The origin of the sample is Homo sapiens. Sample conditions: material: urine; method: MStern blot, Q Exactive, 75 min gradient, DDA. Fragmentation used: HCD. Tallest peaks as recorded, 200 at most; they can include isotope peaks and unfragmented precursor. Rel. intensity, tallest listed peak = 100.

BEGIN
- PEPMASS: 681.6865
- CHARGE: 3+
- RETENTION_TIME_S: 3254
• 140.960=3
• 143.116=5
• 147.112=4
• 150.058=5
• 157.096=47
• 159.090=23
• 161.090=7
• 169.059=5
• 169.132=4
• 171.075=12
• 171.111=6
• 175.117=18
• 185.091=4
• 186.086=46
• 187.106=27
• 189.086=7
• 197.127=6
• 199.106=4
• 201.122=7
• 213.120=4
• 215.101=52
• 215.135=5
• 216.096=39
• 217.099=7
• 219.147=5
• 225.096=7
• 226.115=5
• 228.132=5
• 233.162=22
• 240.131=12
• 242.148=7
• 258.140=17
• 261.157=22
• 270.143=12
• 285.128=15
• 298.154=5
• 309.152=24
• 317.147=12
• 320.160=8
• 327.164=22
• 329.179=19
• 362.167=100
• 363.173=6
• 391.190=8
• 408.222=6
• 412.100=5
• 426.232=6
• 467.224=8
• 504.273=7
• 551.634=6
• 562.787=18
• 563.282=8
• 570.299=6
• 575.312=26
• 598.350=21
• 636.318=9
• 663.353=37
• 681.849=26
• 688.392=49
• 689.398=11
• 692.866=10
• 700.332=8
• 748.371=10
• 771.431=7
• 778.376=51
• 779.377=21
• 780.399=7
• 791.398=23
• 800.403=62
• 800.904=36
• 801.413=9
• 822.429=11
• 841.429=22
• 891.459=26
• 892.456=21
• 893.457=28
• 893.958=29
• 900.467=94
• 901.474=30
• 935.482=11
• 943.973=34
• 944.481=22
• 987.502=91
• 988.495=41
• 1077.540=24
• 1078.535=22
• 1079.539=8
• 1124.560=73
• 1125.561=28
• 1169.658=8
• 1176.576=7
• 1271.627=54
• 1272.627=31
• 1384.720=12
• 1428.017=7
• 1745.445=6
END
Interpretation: GVTSVSQIFHSPDLAIRDT, probability 0.99
Modified residues: none
Error: -2.7 ppm
Share of listed intensity explained: 58%
Bonds covered: 12 of 18
From protein: Plasma protease C1 inhibitor (SERPING1, P05155)
Position in protein: 217-235
Protein's organism: Homo sapiens
Neutral mass: 2042.038 Da
What each peak is:
900.467,y8
987.502,y9
1124.560,y10
800.403,y14++
1271.627,y11
688.392,y6
157.096,b2
216.096,int SQ
800.904,y14++ isotope
943.973,y17++
1272.627,y11 isotope
901.474,y8 isotope
893.958,y16++ isotope
1125.561,y10 isotope
893.457,y16++
187.106,int SV
575.312,y5
791.398,y14-H2O++
944.481,y17++ isotope
327.164,b4-H2O
261.157,int IF
841.429,y15-NH3++
233.162,int IF-CO
329.179,int SQI
562.787,y10++
258.140,b3
240.131,b3-H2O
171.075,int TS-H2O
1384.720,y12
689.398,y6 isotope
748.371,y13-NH3++
636.318,y11++
801.413,y14++ 2nd isotope
391.190,y3
504.273,y4
242.148,int QI
225.096,int HS
201.122,int VT
217.099,int SQ isotope
161.090,int TS-CO
189.086,int TS
426.232,b5-H2O
185.091,int SP